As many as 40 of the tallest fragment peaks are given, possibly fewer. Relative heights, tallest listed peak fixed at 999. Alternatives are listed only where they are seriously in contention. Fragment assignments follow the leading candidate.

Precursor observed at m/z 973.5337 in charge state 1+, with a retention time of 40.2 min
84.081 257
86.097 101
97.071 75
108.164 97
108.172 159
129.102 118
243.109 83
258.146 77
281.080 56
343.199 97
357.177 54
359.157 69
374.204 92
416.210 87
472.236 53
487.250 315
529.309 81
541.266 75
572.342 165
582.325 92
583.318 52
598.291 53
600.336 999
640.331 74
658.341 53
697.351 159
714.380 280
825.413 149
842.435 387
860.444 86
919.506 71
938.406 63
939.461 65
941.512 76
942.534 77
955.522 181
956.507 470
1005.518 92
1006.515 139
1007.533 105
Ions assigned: 84.081 imm K-NH3, 86.097 imm L/I, 243.109 internal-NQ, 258.146 b2+, 343.199 internal-SAAI, 359.157 internal-ESAA, 374.204 y3+, 416.210 b4+, 487.250 b5+, 572.342 a6+, 582.325 b6-H2O+, 583.318 b6-NH3+, 600.336 b6+, 697.351 b7-NH3+, 714.380 b7+, 825.413 b8-NH3+, 842.435 b8+, 955.522 prec-H2O+, 956.507 prec-NH3+
Peptide call: KESAAINQI
Posterior probability: 0.99
Molecular formula: C41H72N12O15
Monoisotopic mass: 972.5240 Da
Error: +2.5 ppm
Cleavages seen: 6 of 8

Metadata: Sampled organism(s): Homo sapiens. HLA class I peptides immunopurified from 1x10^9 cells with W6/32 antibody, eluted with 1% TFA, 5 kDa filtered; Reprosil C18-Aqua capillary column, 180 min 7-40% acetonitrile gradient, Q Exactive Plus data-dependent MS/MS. Recorded for this sample: strain: HMy2.C1R transfected with HLA-B*40:02; material: B lymphoblastoid cells; extract: HLA class I-bound peptides (W6/32 immunoaffinity, acid elution). No enzymatic digestion preceded the measurement of these peptides. Fragmentation was done with HCD.